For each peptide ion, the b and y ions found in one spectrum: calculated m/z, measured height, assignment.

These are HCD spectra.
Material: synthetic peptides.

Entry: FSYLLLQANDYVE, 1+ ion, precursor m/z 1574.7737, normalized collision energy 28
(235.108,3) (b2)
(247.129,3) (y2)
(398.171,42) (b3)
(410.192,3) (y3)
(511.255,73) (b4)
(525.219,10) (y4)
(624.339,100) (b5)
(737.423,72) (b6)
(838.358,33) (y7)
(865.482,38) (b7)
(936.519,49) (b8)
(951.442,16) (y8)
(1050.562,7) (b9)
(1064.526,5) (y9)
(1165.589,25) (b10)
(1328.652,15) (b11)
(1427.721,7) (b12)

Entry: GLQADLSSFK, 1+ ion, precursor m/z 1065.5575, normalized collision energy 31
(294.181,22) (y2)
(299.171,34) (b3)
(381.213,39) (y3)
(468.245,100) (y4)
(485.235,35) (b5)
(581.329,83) (y5)
(598.320,28) (b6)
(685.352,19) (b7)
(696.356,33) (y6)
(767.393,40) (y7)
(895.452,17) (y8)

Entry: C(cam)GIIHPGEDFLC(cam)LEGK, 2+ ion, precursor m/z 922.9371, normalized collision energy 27
(147.113,8) (y1)
(204.134,29) (y2)
(218.059,6) (b2)
(331.143,44) (b3)
(333.177,11) (y3)
(444.228,8) (b4)
(446.261,10) (y4)
(581.286,71) (b5)
(606.292,26) (y5)
(632.798,3) (y11^2+)
(700.310,7) (b12^2+)
(701.327,29) (y12^2+)
(719.376,10) (y6)
(757.869,7) (y13^2+)
(842.922,3) (y15^2+)
(849.884,4) (b15^2+)
(866.444,11) (y7)
(979.430,5) (b9)
(981.471,5) (y8)
(1110.514,3) (y9)
(1167.535,6) (y10)
(1239.583,9) (b11)
(1264.588,100) (y11)
(1399.613,7) (b12)
(1401.647,15) (y12)
(1512.697,5) (b13)
(1514.731,7) (y13)
(1641.740,9) (b14)

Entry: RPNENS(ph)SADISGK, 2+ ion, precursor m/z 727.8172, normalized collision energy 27
(147.113,22) (y1)
(204.134,44) (y2)
(254.161,100) (b2)
(291.166,98) (y3)
(404.250,79) (y4)
(497.247,12) (b4)
(519.277,9) (y5)
(590.314,27) (y6)
(1051.384,43) (b9)
(1164.468,55) (b10)
(1201.473,66) (y11)
(1308.522,10) (b12)

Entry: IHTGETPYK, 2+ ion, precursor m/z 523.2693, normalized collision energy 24
(147.113,9) (y1)
(251.150,72) (b2)
(352.198,10) (b3)
(407.229,8) (y3)
(409.219,1) (b4)
(466.727,68) (y8^2+)
(508.277,7) (y4)
(538.262,3) (b5)
(639.310,3) (b6)
(694.341,18) (y6)
(795.388,100) (y7)
(899.426,3) (b8)
(932.447,3) (y8)

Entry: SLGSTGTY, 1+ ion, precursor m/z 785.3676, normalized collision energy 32
(182.081,63) (y1)
(201.123,91) (b2)
(258.145,100) (b3)
(283.129,100) (y2)
(340.150,31) (y3)
(345.177,43) (b4)
(441.198,39) (y4)
(446.225,15) (b5)
(585.251,20) (y6)
(604.294,27) (b7)

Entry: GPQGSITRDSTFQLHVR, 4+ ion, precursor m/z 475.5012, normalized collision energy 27
(155.081,20) (b2)
(175.119,5) (y1)
(206.127,4) (y3^2+)
(262.669,4) (y4^2+)
(274.187,6) (y2)
(283.140,4) (b3)
(326.698,2) (y5^2+)
(340.162,2) (b4)
(400.232,6) (y6^2+)
(411.246,20) (y3)
(420.227,1) (y10^3+)
(450.756,1) (y7^2+)
(453.909,6) (y11^3+)
(491.604,4) (y12^3+)
(494.272,3) (y8^2+)
(520.615,11) (y13^3+)
(524.330,19) (y4)
(539.622,100) (y14^3+)
(550.770,2) (b11^2+)
(551.786,1) (y9^2+)
(582.308,28) (y15^3+)
(629.836,1) (y10^2+)
(652.389,12) (y5)
(680.360,7) (y11^2+)
(736.902,3) (y12^2+)
(780.418,3) (y13^2+)
(799.457,3) (y6)
(808.929,5) (y14^2+)

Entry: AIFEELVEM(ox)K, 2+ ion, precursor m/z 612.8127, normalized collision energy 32
(147.113,9) (y1)
(185.128,76) (b2)
(294.148,45) (y2)
(332.197,15) (b3)
(423.191,45) (y3)
(461.239,7) (b4)
(520.752,11) (y8^2+)
(522.259,48) (y4)
(590.282,11) (b5)
(635.343,43) (y5)
(703.366,4) (b6)
(764.386,75) (y6)
(802.435,1) (b7)
(893.428,59) (y7)
(1040.497,100) (y8)

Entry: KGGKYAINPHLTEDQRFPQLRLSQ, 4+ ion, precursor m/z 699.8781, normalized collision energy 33
(147.076,15) (y1)
(186.124,7) (b2)
(234.108,5) (y2)
(243.145,5) (b3)
(371.240,7) (b4)
(416.737,1) (b8^2+)
(421.248,2) (y7^2+)
(463.253,2) (y11^3+)
(465.264,6) (b9^2+)
(533.793,14) (b10^2+)
(534.303,9) (b5)
(572.833,4) (y9^2+)
(590.335,11) (b11^2+)
(603.652,1) (b16^3+)
(605.341,3) (b6)
(623.331,12) (y15^3+)
(636.862,100) (y10^2+)
(640.859,2) (b12^2+)
(655.682,18) (y16^3+)
(693.696,2) (y17^3+)
(694.376,6) (y11^2+)
(705.380,2) (b13^2+)
(718.425,5) (b7)
(731.391,2) (y18^3+)
(755.070,2) (y19^3+)
(758.897,5) (y12^2+)
(762.894,16) (b14^2+)
(809.421,41) (y13^2+)
(832.468,12) (b8)
(841.489,5) (y7)
(852.122,2) (y21^3+)
(865.963,42) (y14^2+)
(871.130,1) (y22^3+)
(890.137,6) (y23^3+)
(929.520,1) (b9)
(934.492,8) (y15^2+)
(983.019,18) (y16^2+)
(988.557,3) (y8)
(1040.040,6) (y17^2+)
(1096.582,3) (y18^2+)
(1132.101,3) (y19^2+)
(1213.632,2) (y20^2+)

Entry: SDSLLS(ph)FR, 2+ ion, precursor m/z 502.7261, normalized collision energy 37
(175.119,74) (y1)
(203.066,100) (b2)
(290.098,37) (b3)
(322.187,57) (y2)
(489.186,15) (y3)
(715.354,10) (y5)